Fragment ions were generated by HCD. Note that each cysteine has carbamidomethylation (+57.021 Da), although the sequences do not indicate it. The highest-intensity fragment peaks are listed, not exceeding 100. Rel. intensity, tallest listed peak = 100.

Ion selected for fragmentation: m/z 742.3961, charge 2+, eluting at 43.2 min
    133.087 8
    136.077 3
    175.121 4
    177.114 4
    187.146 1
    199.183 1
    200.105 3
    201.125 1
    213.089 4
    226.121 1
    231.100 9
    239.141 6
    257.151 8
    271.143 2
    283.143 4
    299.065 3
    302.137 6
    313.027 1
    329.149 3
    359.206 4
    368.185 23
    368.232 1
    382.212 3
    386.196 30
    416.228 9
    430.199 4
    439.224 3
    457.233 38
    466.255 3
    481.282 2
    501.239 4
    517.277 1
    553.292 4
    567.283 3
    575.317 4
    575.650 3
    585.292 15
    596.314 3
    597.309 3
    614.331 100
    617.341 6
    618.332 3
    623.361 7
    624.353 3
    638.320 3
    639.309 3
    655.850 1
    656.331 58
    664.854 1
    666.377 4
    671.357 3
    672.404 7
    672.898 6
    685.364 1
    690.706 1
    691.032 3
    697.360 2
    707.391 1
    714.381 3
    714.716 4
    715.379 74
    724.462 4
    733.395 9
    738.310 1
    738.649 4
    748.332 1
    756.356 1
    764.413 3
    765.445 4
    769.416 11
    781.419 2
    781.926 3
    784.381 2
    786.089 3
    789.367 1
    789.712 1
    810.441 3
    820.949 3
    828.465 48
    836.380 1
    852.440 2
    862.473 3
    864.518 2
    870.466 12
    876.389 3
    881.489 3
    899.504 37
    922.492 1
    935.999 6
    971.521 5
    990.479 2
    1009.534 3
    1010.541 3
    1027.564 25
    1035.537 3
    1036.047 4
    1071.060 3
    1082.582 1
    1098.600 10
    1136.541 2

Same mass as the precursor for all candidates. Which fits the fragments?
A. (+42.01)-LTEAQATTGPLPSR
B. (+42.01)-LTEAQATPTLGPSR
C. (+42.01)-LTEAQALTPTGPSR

C.

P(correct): 99%
Peaks accounted for: y1 (175.12), AQ internal (200.11), TE-H2O internal (213.09), TE internal (231.10), b2-H2O (239.14), b2 (257.15), AQA internal (271.14), TEA internal (302.14), EAQ internal (329.15), y3 (359.21), b3-H2O (368.19), b3 (386.20), y4 (416.23), TEAQ internal (430.20), b4-H2O (439.22), b4 (457.23), y5 (517.28), b5-H2O (567.28), b5 (585.29), y6-NH3 (597.31), y6 (614.33), b6-H2O (638.32), b6-NH3 (639.31), y13-H2O++ (655.85), b6 (656.33), y13++ (664.85), y7 (715.38), precursor-H2O++ (733.40), b7 (769.42), y8 (828.47), b8 (870.47), y9-H2O (881.49), y9 (899.50), y10-NH3 (1010.54), y10 (1027.56), y11 (1098.60)